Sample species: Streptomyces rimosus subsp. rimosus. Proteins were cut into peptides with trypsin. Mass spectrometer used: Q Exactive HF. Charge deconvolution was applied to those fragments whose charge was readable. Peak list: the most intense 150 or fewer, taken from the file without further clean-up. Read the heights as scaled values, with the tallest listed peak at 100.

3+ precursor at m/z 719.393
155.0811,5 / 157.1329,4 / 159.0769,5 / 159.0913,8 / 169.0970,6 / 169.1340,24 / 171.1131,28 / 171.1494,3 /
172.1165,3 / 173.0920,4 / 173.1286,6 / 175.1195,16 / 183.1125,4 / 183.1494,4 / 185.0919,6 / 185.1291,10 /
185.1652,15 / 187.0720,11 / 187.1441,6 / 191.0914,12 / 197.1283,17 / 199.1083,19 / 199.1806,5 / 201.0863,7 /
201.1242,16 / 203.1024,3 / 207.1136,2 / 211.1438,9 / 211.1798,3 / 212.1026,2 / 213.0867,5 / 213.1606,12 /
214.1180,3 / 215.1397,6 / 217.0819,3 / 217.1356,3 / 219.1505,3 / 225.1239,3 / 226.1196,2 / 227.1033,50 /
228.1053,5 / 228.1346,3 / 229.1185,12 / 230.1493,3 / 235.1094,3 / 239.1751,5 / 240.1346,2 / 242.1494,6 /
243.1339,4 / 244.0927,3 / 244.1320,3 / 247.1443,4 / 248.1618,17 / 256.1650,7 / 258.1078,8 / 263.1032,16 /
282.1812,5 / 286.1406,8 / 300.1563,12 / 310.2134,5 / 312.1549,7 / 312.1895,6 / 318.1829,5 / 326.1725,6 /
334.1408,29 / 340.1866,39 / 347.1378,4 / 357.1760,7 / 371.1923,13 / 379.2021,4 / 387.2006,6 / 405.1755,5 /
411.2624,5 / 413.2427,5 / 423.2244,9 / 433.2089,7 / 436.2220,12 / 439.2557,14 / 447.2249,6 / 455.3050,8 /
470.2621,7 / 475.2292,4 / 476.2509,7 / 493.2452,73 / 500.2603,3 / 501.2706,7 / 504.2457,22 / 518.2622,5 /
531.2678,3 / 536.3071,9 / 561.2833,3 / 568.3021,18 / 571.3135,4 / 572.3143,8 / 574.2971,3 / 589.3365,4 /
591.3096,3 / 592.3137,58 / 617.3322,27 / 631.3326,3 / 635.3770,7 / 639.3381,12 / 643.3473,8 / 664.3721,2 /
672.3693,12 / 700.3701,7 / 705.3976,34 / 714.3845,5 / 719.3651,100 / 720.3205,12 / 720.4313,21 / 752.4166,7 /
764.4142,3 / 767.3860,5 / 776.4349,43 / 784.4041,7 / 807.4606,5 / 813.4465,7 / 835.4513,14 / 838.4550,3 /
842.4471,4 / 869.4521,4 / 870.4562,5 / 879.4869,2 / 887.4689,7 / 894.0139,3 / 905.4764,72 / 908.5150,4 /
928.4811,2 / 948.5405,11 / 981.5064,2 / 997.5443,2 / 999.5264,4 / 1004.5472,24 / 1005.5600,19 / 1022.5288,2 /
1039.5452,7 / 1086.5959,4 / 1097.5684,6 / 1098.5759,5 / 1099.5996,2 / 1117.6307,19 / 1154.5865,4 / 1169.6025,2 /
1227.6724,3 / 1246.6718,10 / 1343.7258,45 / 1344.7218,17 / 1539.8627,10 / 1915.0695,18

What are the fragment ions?
int. AL-CO (157.1329), int. DA-CO (159.0769), int. PV-CO (169.1340), b2 (171.1131), b2 isotope (172.1165), int. EA-CO (173.0920), int. LP-CO (183.1494), int. AL (185.1291), int. LV-CO (185.1652), int. DA (187.0720), int. PV (197.1283), int. PE-CO (199.1083), int. EA (201.0863), int. VE-CO (201.1242), int. LP (211.1438), int. LV (213.1606), int. VGG (214.1180), int. EL-CO (215.1397), int. VF-CO (219.1505), int. EL-H2O (225.1239), int. PE (227.1033), int. PE isotope (228.1053), int. VE (229.1185), y2-H2O (230.1493), int. FD-CO (235.1094), int. EL (243.1339), int. VF (247.1443), y2 (248.1618), int. FD (263.1032), int. ALP (282.1812), int. DAL (300.1563), int. LPV (310.2134), b3 (318.1829), int. VPE (326.1725), int. FDA (334.1408), int. PEL (340.1866), int. GGMT (347.1378), y3 (379.2021), int. LVEA (413.2427), int. PVPE (423.2244), b4 (433.2089), y4 (436.2220), int. VPEL (439.2557), int. FDAL (447.2249), y5-H2O (475.2292), a5 (476.2509), y5 (493.2452), b5 (504.2457), int. PVPEL (536.3071), int. PELVE (568.3021), y6-H2O (574.2971), a6 (589.3365), y6 (592.3137), b6 (617.3322), int. PVPELV (635.3770), int. PELVEA (639.3381), y13²⁺ (672.3693), y7 (705.3976), b7 (714.3845), y8 (776.4349), b8 (813.4465), y9-H2O (887.4689), y9 (905.4764), y10 (1004.5472), b10 (1039.5452), y11 (1117.6307), y12 (1246.6718), y13 (1343.7258), y13 isotope (1344.7218)

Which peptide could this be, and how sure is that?
AVFDALPVPELVEALVGGMTK
Posterior probability: 0.99

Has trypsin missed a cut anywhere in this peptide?
Zero missed sites.

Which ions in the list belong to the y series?
y2, y3, y4, y5, y6, y7, y8, y9, y10, y11, y12 and y13.